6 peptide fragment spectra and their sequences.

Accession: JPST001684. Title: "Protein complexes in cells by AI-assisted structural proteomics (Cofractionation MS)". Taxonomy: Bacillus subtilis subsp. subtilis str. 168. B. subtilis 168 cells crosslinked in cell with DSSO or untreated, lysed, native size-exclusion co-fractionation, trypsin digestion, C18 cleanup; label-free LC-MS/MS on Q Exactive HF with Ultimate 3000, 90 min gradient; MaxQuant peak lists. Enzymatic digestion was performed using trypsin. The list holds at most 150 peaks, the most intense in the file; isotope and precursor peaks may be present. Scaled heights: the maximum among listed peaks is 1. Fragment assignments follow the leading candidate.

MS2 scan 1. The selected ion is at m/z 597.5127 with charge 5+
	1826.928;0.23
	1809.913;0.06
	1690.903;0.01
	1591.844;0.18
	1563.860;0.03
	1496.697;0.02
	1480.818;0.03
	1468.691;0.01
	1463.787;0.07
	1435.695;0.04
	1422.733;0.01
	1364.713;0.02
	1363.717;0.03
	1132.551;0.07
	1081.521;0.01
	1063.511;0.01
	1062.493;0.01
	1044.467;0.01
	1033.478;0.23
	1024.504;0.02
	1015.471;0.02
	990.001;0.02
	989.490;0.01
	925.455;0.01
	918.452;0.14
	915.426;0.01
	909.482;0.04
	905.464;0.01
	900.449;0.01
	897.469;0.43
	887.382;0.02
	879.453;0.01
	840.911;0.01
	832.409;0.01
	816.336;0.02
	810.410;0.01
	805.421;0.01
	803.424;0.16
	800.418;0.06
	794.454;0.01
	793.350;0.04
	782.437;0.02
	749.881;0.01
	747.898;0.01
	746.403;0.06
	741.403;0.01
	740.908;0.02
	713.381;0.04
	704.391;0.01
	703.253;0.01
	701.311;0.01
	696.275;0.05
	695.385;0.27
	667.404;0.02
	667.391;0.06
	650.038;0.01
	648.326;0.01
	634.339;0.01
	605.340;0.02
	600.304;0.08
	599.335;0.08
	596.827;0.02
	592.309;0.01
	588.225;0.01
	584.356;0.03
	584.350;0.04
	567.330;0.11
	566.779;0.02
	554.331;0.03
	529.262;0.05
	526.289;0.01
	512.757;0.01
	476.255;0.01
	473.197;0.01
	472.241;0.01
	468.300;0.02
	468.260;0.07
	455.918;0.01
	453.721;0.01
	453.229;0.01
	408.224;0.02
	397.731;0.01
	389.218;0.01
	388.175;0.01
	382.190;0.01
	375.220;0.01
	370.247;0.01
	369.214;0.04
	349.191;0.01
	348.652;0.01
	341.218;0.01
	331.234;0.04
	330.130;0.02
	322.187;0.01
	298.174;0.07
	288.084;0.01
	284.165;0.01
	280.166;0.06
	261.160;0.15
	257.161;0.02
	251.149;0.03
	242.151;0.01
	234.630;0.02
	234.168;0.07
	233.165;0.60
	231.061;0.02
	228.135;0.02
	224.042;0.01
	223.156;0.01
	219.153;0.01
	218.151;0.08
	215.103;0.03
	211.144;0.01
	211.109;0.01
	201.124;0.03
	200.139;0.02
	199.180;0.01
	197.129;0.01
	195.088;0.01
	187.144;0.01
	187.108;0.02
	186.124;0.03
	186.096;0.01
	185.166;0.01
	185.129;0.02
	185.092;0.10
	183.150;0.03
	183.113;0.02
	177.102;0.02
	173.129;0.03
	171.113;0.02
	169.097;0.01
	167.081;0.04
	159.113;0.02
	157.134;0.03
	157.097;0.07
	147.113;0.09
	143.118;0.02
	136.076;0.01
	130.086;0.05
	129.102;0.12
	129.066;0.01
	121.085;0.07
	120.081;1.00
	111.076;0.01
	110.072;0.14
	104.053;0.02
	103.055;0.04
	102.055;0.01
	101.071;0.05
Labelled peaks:
147.113,y1 +K
218.151,y2 +A
331.234,y3 +I
599.335,y5 +MH
746.403,y6 +F
803.424,y7 +G
918.452,y8 +D
1033.478,y9 +D
1132.551,y10 +V
566.779,y10^2
1826.928,y16
261.160,b2 +FL
129.102,y1-18
130.086,y1-17
200.139,y2-18
201.124,y2-17
900.449,y8-18
1015.471,y9-18
1809.913,y16-17
233.165,a2
129.066,internal AG
157.097,internal PS-28
157.134,internal IA-28
167.081,internal PS-18
183.150,internal LP-28
185.092,internal PS
185.129,internal IA
186.124,internal GK
187.108,internal VD-28
211.144,internal LP
215.103,internal VD
223.156,internal HI-28
228.135,internal VQ
231.061,internal DD
242.151,internal IAG
251.149,internal HI
257.161,internal AGK
288.084,internal DDG
322.187,internal HIA
330.130,internal VDD
369.214,internal PSIA
370.247,internal IAGK
382.190,internal MHI
453.229,internal MHIA
468.260,internal DPRV
472.241,internal KLDD
473.197,internal GFMH
529.262,internal FMHI
554.331,internal PSIAGK
695.385,internal PRVDVQ
101.071,immonium Q
104.053,immonium M
110.072,immonium H
120.081,immonium F
111.076,immonium H iso1
121.085,immonium F iso1
186.096,internal PS iso1
219.153,y2 iso1
234.168,a2 iso1
Best match: FLPSIAGKLDDPRVDVQVDDGFMHIAK
Est. probability: 90%
Could also be: n/a
Matched intensity: 66%

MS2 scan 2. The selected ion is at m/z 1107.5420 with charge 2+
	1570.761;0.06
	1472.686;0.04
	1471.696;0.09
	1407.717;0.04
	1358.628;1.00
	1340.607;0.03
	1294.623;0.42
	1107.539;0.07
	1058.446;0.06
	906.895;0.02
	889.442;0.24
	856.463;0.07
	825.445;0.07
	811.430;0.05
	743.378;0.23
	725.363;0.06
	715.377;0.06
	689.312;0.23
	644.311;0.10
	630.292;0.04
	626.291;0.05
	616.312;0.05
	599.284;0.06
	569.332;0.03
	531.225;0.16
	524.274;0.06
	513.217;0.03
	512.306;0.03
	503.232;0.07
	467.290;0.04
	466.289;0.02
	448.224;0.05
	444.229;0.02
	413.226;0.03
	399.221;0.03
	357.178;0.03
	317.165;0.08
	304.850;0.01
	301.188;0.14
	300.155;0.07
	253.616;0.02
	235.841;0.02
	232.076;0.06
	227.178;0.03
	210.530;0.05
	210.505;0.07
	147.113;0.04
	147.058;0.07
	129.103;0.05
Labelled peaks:
147.113,y1 +K
301.188,y3 +PG
448.224,y4 +M[+15.9949]
889.442,y9
1358.628,y13
232.076,b2 +C[+71.0371]G
531.225,b5 +IGE
644.311,b6 +I
743.378,b7 +V
856.463,b8 +I
129.103,y1-18
825.445,y9-64
1294.623,y13-64
1340.607,y13-18
1407.717,y14-64
513.217,b5-18
626.291,b6-18
725.363,b7-18
147.058,a1
317.165,a3
503.232,a5
616.312,a6
715.377,a7
1107.539,precursor^2
300.155,internal IGE
357.178,internal GIGE
Best match: C[+71.0371]GIGEIVIPENEPGSSIM[+15.9949]PGK
Est. probability: 90%
Could also be: n/a

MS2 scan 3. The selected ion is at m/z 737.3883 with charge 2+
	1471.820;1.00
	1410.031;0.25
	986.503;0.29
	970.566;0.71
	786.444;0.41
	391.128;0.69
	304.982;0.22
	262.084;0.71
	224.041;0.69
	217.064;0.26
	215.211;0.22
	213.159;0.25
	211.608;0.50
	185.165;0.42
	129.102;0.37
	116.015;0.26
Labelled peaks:
786.444,y7
970.566,y9 +LA
262.084,b2 +M(ox)N
391.128,b3 +E
986.503,b9
129.102,y1-18
Best match: M(ox)NELLAGLQNVQK
Est. probability: 90%
Could also be: n/a
Matched intensity: 44%

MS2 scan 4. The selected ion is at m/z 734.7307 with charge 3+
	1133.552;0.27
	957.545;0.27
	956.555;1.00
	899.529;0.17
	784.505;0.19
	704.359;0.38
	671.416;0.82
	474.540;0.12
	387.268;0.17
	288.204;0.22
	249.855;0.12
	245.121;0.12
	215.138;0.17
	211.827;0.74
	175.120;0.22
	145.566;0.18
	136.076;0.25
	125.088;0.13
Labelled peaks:
175.120,y1 +R
288.204,y2 +L
387.268,y3 +V
671.416,y6 +GNI
784.505,y7 +I
899.529,y8 +D
956.555,y9 +G
704.359,b7
1133.552,b12
136.076,immonium Y
Best match: IPSGSVYIDGSGIGDIGNIVLR
Est. probability: 90%
Could also be: n/a
Matched intensity: 67%

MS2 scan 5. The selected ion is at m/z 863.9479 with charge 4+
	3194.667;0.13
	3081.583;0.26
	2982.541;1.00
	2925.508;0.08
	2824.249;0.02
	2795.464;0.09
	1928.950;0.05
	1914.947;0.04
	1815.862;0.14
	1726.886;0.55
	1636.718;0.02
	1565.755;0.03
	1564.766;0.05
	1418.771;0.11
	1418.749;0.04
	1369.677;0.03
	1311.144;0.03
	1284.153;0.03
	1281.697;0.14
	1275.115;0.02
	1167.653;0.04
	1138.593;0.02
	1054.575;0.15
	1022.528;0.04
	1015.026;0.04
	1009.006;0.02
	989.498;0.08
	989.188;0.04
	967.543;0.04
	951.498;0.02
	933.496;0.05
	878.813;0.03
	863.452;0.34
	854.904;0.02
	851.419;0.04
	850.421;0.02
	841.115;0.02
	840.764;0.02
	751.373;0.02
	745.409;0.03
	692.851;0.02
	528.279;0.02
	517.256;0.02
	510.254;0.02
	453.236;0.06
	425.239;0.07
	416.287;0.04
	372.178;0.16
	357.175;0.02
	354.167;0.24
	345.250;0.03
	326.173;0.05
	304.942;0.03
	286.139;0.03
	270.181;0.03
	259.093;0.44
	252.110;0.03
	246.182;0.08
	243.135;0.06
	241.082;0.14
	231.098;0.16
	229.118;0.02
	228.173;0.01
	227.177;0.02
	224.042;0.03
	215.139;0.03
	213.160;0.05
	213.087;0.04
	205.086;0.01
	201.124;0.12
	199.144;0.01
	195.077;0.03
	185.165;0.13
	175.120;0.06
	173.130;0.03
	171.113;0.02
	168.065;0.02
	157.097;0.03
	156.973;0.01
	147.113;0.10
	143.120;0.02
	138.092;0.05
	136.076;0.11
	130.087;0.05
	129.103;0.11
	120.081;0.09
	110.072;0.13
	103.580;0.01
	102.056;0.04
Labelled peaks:
147.113,y1 +K
246.182,y2 +V
345.250,y3 +V
173.130,y3^2
416.287,y4 +A
967.543,y9
1054.575,y10 +S
1167.653,y11 +I
1281.697,y12 +N
1418.771,y13 +H
745.409,y14^2 +A
840.764,y23^3
2925.508,y26 +EYL
2982.541,y27 +G
3081.583,y28 +V
3194.667,y29 +L
259.093,b2 +EE
372.178,b3 +L
129.103,y1-18
130.087,y1-17
228.173,y2-18
241.082,b2-18
354.167,b3-18
453.236,b4-18
510.254,b5-18
1009.006,b18-18^2
102.056,a1
231.098,a2
1726.886,precursor^2
143.120,internal AV-28
157.097,internal VG
171.113,internal AV
185.165,internal LV-28
199.144,internal VV
201.124,internal IS
213.160,internal LV
215.139,internal LT
227.177,internal LL
243.135,internal EL
252.110,internal HN
270.181,internal LVG
286.139,internal VGE
110.072,immonium H
120.081,immonium F
136.076,immonium Y
Best match: EELVGEYLNTNRDGFLLAHNISSYSLTAVVK
Est. probability: 99%
Could also be: n/a
Matched intensity: 74%

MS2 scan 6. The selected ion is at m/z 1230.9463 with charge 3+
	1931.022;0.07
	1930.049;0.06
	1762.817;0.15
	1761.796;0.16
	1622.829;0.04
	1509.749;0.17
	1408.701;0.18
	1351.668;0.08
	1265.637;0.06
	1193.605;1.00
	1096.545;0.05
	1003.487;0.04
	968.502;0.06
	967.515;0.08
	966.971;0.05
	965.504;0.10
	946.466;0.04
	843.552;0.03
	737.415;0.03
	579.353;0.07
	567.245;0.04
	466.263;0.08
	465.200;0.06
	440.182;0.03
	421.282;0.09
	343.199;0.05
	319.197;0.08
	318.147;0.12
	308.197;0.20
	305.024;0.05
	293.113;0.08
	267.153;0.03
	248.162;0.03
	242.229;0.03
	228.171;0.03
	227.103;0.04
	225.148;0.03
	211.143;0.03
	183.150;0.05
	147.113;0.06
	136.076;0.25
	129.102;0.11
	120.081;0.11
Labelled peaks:
147.113,y1 +K
248.162,y2 +T
319.197,y3 +A
466.263,y4 +F
579.353,y5 +L
967.515,y9
1096.545,y10 +E
1193.605,y11 +P
1351.668,y13 +SA
1408.701,y14 +G
1509.749,y15 +T
1622.829,y16 +L
1930.049,y19 +PPI
965.504,y19^2
465.200,b4
1761.796,b15
129.102,y1-18
318.147,b3-18
183.150,internal PI-28
211.143,internal PI
227.103,internal PE
228.171,internal VK
293.113,internal YE
308.197,internal PPI
343.199,internal KVD
421.282,internal PPIL
440.182,internal YEF
120.081,immonium F
136.076,immonium Y
Best match: ATYEFFNNEGFVKVDPPILTGSAPEGTTELFATK
Est. probability: 90%
Could also be: n/a
Matched intensity: 83%